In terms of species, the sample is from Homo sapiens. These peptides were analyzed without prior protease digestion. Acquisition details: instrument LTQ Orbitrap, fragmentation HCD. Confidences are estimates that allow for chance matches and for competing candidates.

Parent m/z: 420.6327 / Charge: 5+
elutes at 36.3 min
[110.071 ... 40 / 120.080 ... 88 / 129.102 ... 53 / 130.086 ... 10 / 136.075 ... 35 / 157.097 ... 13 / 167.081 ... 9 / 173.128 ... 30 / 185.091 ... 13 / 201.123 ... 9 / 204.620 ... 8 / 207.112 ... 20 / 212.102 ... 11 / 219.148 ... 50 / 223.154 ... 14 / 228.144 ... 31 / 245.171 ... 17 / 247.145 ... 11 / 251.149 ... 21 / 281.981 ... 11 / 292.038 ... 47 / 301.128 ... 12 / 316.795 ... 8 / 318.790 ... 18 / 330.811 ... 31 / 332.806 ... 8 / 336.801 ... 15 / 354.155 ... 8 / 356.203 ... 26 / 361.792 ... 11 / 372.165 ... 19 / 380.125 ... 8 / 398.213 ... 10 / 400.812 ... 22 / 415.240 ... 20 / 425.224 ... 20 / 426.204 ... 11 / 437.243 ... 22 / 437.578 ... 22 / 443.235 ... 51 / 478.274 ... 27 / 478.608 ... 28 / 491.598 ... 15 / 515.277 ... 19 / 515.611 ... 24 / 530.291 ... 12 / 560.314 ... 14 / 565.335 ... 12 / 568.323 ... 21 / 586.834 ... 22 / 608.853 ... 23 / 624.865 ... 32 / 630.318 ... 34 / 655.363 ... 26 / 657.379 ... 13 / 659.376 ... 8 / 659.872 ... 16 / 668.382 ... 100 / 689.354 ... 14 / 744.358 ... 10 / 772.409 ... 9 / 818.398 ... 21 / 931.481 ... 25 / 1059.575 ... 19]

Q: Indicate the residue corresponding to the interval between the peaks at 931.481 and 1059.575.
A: The match is lysine (K): gap 128.094, residue mass 128.095.

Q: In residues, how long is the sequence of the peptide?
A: Length: 17 residues.

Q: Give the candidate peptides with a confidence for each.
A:
1. RAQSIAYHLKIEEQREK, probability 99%

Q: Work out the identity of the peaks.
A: y4 = 560.31 | y5 +E = 689.35 | y6 +E = 818.40 | y7 +I = 931.48 | y8 +K = 1059.58 | y8^2 = 530.29 | y9^2 +L = 586.83 | y10^2 +H = 655.36 | y10^3 = 437.24 | y11^3 +Y = 491.60 | y12^2 +A = 772.41 | y12^3 = 515.28 | b2 +RA = 228.14 | b3 +Q = 356.20 | b4 +S = 443.24 | y1-H2O = 129.10 | y1-NH3 = 130.09 | b4-H2O = 425.22 | b4-NH3 = 426.20 | a4 = 415.24 | internal-AYH = 372.17 | imm. H = 110.07 | imm. Y = 136.08 | y10^3 M+1 = 437.58 | y12^3 M+1 = 515.61